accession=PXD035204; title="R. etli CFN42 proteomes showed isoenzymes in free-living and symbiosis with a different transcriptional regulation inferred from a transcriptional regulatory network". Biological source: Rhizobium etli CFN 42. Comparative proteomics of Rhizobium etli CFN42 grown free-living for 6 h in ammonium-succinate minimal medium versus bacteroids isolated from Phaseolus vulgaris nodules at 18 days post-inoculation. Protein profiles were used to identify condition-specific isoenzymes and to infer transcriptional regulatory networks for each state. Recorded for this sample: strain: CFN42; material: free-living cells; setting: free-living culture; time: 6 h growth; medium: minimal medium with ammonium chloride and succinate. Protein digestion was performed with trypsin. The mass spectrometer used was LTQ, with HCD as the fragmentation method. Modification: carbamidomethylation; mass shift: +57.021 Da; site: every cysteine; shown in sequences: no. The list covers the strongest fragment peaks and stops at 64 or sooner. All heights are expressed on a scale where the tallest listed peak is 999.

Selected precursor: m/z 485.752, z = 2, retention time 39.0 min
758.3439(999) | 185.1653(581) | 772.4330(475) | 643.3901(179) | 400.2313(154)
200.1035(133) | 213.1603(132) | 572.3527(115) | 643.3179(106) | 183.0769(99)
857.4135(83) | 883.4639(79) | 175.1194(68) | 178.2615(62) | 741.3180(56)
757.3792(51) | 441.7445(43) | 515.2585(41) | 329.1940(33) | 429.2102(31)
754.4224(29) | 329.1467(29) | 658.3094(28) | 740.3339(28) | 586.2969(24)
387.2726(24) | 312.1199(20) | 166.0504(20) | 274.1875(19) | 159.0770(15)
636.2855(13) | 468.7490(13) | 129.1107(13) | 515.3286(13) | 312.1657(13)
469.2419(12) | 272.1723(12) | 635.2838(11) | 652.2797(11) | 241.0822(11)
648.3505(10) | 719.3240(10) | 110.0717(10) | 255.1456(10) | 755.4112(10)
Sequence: LVN[Deamidated]GADAGPR
Estimated confidence: high
Modified residues: deamidation on N3
Calculated monoisotopic mass: 969.4880 Da
Observed mass: 969.489 Da
Residues whose order the peaks leave open: none
Explained peaks: 758.3439 [y8], 185.1653 [a2], 400.2313 [y4], 213.1603 [b2], 643.3179 [y7], 857.4135 [y9], 175.1194 [y1], 741.3180 [y8-NH3], 515.2585 [y5], 329.1940 [y3], 429.2102 [y9++], 740.3339 [y8-H2O], 586.2969 [y6], 312.1657 [y3-NH3], 272.1723 [y2], 255.1456 [y2-NH3]